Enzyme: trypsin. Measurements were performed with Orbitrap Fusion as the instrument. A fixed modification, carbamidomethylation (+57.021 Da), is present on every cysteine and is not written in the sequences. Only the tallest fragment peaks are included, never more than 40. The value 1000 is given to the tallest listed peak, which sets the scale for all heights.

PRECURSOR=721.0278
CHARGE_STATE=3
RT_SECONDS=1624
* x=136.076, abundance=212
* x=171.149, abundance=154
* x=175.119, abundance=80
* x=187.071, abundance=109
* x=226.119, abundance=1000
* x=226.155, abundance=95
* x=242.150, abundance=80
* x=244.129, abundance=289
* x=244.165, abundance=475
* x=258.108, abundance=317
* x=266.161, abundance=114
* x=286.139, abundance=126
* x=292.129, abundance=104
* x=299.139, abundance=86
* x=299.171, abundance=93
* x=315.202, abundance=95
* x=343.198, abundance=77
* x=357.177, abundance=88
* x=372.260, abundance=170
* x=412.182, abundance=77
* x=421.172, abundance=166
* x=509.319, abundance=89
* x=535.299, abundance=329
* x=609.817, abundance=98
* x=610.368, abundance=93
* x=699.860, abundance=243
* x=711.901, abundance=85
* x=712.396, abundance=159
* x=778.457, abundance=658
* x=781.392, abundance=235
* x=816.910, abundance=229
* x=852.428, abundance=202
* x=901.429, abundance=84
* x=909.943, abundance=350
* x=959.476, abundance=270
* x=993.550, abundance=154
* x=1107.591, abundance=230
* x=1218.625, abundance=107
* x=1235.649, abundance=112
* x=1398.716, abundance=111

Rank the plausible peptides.
GSVVDAAYYQNSQPATHKPK [0.99]

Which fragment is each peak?
226.119 [b3-H2O] | 778.457 [y7] | 244.165 [y2] | 909.943 [y16++] | 535.299 [int(PATHK)] | 258.108 [int(DAA)] | 244.129 [b3] | 699.860 [y12++] | 781.392 [y13++] | 1107.591 [y10] | 816.910 [y14++] | 136.076 [Y immonium] | 852.428 [y15++] | 372.260 [y3] | 421.172 [int(DAAY)] | 993.550 [y9] | 286.139 [int(VDA)] | 266.161 [int(HK)] | 1235.649 [y11] | 1398.716 [y12] | 187.071 [int(DA)] | 1218.625 [y11-NH3] | 292.129 [int(YQ)] | 609.817 [y11-NH3++] | 315.202 [a4] | 226.155 [y2-H2O] | 610.368 [y5] | 509.319 [y4] | 357.177 [int(VDAA)] | 901.429 [y16-NH3++] | 343.198 [b4]